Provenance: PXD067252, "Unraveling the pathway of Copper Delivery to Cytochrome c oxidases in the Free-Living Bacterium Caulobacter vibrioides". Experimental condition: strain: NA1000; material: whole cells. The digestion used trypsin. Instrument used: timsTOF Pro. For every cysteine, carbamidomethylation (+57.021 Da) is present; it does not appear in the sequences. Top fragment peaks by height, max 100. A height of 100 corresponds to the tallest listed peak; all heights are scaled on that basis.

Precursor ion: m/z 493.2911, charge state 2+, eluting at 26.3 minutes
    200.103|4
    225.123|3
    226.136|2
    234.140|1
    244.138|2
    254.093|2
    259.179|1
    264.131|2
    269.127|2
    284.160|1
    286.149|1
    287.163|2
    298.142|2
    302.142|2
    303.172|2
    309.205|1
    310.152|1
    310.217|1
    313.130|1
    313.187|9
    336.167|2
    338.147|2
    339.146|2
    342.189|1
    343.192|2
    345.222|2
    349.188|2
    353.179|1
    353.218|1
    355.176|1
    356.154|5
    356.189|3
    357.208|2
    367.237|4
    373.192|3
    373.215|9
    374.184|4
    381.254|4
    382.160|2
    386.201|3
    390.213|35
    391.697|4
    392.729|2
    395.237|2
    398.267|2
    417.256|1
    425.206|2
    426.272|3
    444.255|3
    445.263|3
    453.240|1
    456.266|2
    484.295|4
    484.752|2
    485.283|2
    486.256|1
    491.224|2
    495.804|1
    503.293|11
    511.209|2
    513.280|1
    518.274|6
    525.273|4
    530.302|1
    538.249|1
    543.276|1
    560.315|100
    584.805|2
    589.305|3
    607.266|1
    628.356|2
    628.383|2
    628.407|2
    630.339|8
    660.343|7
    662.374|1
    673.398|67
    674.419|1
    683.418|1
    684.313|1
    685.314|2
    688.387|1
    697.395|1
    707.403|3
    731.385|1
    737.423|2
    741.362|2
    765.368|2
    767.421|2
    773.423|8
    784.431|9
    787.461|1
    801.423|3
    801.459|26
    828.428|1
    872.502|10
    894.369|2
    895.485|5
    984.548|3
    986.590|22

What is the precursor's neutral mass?
The m/z less the proton mass (1.00728), all multiplied by 2, is 984.568 Da.

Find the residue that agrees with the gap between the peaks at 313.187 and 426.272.
Spacing 113.085 -> leucine or isoleucine (L/I), residue mass 113.084.

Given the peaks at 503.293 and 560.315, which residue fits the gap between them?
The gap equals 57.022 and corresponds to glycine (G), which has a residue mass of 57.021.

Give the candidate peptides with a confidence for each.
LAQIGLSQR, 0.99

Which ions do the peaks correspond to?
560.315 is y5, 673.398 is y6, 390.213 is y3, 801.459 is y7, 503.293 is y4, 872.502 is y8, 313.187 is b3, 784.431 is y7-NH3, 200.103 is internal AQ, 484.295 is p-H2O++, 386.201 is internal GLSQ, 426.272 is b4, 303.172 is y2, 485.283 is y4-H2O, 286.149 is y2-NH3, 683.418 is b7

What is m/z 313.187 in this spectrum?
m/z 313.187 = b3; the first 3 residues (LAQ), charge 1+.